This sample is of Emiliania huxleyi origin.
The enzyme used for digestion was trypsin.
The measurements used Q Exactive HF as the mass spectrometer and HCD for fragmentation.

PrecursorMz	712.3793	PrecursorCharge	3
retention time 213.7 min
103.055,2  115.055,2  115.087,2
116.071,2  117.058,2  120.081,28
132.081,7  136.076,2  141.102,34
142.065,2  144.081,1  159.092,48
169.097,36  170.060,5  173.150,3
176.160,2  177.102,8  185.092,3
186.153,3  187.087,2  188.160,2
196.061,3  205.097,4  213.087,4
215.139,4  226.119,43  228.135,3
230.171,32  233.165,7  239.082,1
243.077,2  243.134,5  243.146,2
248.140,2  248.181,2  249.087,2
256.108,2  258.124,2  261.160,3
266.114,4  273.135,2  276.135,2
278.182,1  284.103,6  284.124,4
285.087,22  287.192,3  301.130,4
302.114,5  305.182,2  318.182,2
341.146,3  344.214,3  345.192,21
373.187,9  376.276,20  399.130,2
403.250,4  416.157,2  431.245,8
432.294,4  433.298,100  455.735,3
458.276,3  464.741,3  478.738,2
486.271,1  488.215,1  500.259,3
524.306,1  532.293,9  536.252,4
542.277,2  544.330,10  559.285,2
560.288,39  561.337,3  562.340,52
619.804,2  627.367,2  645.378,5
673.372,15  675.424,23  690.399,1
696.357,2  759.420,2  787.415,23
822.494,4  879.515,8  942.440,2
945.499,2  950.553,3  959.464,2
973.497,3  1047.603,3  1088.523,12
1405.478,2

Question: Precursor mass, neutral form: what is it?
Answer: 2134.116 Da, which is the difference m/z − 1.00728 multiplied by 3.

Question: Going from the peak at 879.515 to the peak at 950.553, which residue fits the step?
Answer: Observed 71.038, residue mass 71.037, matched to alanine (A).

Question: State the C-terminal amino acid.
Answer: Lysine, K.

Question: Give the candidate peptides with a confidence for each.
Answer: [+229.1629]-GGSELNWDPAGFLEGK[+229.1629] (99%)

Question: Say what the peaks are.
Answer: y2 433.298, y3 562.340, immonium W 159.092, int. PAG 226.119, b4 560.288, int. PA 169.097, int. PA-CO 141.102, cleaved tag 230.171, immonium F 120.081, y4 675.424, b6 787.415, y1 376.276, b5 673.372, b8 1088.523, y3-H2O 544.330, int. PAGF 373.187, a4 532.293, b3 431.245, y6 879.515, int. GF-CO 177.102, int. FL-CO 233.165, int. EL 243.134, a5 645.378, int. WD 302.114, int. DPA 284.124, int. EL-CO 215.139, int. NW 301.130, int. DP 213.087, int. GF 205.097, a3 403.250, y5 822.494, y8 1047.603, b2 344.214, int. LN 228.135, b7 973.497, b1 287.192, int. DPAG 341.146, y7 950.553, int. FL 261.160, int. DP-CO 185.092, int. AGF 276.135, b4-H2O 542.277, a7 945.499, a6 759.420, int. NWD 416.157, int. NW-CO 273.135, int. GFL 318.182, int. PAGFL 486.271, y8^2 524.306

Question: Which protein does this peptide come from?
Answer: Light harvesting protein (Lhcf75, R1EFU9), residues 52 to 67 (other genes whose proteins hold it: 1).

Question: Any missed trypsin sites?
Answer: Missed cleavages: none.

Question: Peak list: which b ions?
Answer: b1, b2, b3, b4, b5, b6, b7 and b8.

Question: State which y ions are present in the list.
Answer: y1, y2, y3, y4, y5, y6, y7 and y8.